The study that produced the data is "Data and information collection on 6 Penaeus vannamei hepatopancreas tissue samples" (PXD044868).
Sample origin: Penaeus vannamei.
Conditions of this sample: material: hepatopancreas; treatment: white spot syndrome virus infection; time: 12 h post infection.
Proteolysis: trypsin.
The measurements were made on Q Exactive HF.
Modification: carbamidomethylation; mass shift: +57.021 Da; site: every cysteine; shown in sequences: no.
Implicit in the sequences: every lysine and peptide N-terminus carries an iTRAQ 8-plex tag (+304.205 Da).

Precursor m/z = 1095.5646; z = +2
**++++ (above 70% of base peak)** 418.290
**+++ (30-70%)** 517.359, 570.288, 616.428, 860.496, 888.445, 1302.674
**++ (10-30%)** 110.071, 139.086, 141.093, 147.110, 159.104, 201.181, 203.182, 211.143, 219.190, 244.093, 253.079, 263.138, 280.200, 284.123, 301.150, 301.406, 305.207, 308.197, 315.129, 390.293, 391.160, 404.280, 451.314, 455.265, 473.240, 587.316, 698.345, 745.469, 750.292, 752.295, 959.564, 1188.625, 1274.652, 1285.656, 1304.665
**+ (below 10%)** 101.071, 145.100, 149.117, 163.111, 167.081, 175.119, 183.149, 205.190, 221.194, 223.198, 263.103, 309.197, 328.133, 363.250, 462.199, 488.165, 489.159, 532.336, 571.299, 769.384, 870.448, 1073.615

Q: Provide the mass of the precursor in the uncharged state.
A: 2189.115 Da, the result of (m/z minus 1.00728) times 2.

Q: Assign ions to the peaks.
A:
mz,ion
888.445,y8
418.290,b1
517.359,b2
616.428,b3
745.469,b4
860.496,b5
959.564,b6
1073.615,b7
1188.625,b8
1302.674,b9
301.150,y3-18
1285.656,b9-17
390.293,a1
183.149,internal PI-28
211.143,internal PI
244.093,internal DQ
263.103,internal FD
315.129,internal DQA
391.160,internal FDQ
570.288,internal PPIFD
698.345,internal PPIFDQ
101.071,Imm-Q
305.207,cleaved tag

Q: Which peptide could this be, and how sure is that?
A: IVVEDVNDNPPIFDQAT
Confidence in the match: 99%
Other candidates: nothing close

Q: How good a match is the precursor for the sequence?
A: Compared with the calculated m/z (1095.5652), the error amounts to -0.6 ppm.